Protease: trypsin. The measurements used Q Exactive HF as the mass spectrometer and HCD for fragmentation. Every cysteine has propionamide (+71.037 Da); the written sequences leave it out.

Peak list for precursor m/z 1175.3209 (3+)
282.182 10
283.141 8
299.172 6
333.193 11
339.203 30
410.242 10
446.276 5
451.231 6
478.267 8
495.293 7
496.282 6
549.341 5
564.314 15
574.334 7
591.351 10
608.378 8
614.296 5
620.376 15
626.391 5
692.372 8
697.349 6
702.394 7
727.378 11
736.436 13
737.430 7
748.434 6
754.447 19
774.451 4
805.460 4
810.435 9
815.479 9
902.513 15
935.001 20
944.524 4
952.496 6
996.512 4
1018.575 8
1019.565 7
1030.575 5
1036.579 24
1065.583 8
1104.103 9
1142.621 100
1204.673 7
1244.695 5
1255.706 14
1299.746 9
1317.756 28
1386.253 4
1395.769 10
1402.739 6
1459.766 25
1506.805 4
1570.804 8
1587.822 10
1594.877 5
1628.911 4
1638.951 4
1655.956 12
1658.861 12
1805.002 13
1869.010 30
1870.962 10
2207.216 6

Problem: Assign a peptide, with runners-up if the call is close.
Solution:
* QGLLTIQPGQPALPLQPLAQGM[Oxidation]IPTELQQLWK [confident]

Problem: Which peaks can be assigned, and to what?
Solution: 333.193 y2, 446.276 y3, 574.334 y4, 702.394 y5, 815.479 y6, 944.524 y7, 1142.621 y9, 1255.706 y10, 1402.739 y11, 1459.766 y12, 1587.822 y13, 1658.861 y14, 1869.010 y16, 935.001 y16(2+), 2207.216 y19, 1104.103 y19(2+), 1244.695 y22(2+), 299.172 b3, 626.391 b6, 754.447 b7, 1036.579 b10, 1204.673 b12, 1317.756 b13, 1655.956 b16, 1395.769 y12-CH4SO, 1570.804 y13-NH3, 1805.002 y16-CH4SO, 495.293 b5-H2O, 496.282 b5-NH3, 608.378 b6-H2O, 736.436 b7-H2O, 737.430 b7-NH3, 1018.575 b10-H2O, 1019.565 b10-NH3, 1299.746 b13-H2O, 282.182 int. PAL, 283.141 int. QPG, 339.203 int. IQP, 410.242 int. QPAL, 451.231 int. PGQPA, 549.341 int. PLQPL, 564.314 int. PGQPAL, 614.296 int. PLAQGM[Oxidation], 620.376 int. PALPLQ, 697.349 int. PTELQQ

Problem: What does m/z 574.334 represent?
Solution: The peak at m/z 574.334 is assigned to y4, which represents the last 4 residues (QLWK), charge 1+.

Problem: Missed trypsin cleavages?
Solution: None.